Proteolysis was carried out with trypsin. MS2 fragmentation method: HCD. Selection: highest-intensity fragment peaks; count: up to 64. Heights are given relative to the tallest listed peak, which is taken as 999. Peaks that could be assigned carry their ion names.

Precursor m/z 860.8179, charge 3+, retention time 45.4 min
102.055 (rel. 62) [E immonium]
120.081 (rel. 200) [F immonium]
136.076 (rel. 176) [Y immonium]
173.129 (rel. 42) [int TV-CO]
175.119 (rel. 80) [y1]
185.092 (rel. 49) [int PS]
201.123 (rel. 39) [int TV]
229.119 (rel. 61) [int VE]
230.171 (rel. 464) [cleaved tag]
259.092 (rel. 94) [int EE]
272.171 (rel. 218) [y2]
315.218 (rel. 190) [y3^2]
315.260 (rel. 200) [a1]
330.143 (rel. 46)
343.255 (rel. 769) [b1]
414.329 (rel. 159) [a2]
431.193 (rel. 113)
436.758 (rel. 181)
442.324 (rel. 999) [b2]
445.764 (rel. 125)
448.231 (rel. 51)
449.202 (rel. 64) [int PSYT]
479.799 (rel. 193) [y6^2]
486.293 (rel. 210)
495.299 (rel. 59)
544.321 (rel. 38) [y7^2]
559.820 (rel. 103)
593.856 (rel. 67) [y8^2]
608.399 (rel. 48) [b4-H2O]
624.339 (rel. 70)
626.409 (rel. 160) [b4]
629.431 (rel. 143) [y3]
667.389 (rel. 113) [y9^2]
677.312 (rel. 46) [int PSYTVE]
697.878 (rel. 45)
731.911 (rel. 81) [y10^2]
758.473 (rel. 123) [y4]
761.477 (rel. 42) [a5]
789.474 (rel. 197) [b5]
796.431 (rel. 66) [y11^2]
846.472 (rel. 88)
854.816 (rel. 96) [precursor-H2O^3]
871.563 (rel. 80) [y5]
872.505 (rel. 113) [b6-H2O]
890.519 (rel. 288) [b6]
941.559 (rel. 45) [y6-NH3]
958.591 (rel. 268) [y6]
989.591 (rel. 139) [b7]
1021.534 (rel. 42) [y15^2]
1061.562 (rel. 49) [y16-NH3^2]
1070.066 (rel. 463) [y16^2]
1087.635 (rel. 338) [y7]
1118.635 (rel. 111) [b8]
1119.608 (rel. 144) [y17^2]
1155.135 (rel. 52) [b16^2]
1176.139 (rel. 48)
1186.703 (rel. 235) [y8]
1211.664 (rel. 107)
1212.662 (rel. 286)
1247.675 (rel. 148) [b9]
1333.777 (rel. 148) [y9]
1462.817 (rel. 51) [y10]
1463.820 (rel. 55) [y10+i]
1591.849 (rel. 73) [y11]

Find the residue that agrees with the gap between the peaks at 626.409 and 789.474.
gap=163.065; residue=tyrosine (Y); residue mass=163.063

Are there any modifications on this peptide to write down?
Modified: yes (a TMT 6/10/11-plex tag on the N-terminus and a TMT 6/10/11-plex tag on K16).

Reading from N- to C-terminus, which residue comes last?
Arginine [R].

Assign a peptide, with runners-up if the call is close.
(+229.16)-LVPSYTVEEFVESLEK(+229.16)PR
Confidence: 99%